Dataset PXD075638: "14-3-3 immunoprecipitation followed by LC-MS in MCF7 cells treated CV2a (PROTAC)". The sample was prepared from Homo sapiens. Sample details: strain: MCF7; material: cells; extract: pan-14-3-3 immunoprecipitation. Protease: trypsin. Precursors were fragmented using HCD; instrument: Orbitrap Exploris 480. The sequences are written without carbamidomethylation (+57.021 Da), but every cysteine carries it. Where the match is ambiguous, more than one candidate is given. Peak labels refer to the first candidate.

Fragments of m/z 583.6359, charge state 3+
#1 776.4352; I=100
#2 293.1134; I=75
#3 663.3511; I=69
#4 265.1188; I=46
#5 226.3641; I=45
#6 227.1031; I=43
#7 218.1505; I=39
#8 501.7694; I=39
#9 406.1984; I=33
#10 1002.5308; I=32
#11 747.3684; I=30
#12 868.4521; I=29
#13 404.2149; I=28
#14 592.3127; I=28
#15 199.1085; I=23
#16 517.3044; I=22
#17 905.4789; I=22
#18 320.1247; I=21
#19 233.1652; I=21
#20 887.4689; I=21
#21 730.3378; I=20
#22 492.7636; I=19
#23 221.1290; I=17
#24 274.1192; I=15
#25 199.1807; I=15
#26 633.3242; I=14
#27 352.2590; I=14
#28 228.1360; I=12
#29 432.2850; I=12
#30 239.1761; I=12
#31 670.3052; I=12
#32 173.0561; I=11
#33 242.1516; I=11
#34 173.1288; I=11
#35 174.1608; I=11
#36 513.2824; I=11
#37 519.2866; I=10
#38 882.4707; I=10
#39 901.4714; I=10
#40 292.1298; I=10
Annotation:
218.1505 → y2 +AK
432.2850 → y4 +TL
592.3127 → y5 +C
663.3511 → y6 +A
776.4352 → y7 +L
905.4789 → y8 +E
1002.5308 → y9 +P
501.7694 → y9^2
293.1134 → b2 +YE
406.1984 → b3 +I
519.2866 → b4 +L
633.3242 → b5 +N
747.3684 → b6 +N
887.4689 → y8-H2O
492.7636 → y9-H2O^2
730.3378 → b6-NH3
265.1188 → a2
199.1085 → internal-PE-CO
227.1031 → internal-PE
228.1360 → internal-LN
Peptide candidates:
#1 YEILNNPELACTLAK 0.99
Mods: only the fixed ones
Formula: C77H125N19O25S
Explained intensity: 67%
Protein: 14-3-3 protein theta (YWHAQ, P27348)
Position in protein: 179-193
Taxon: Homo sapiens
Neutral mass: 1747.886 Da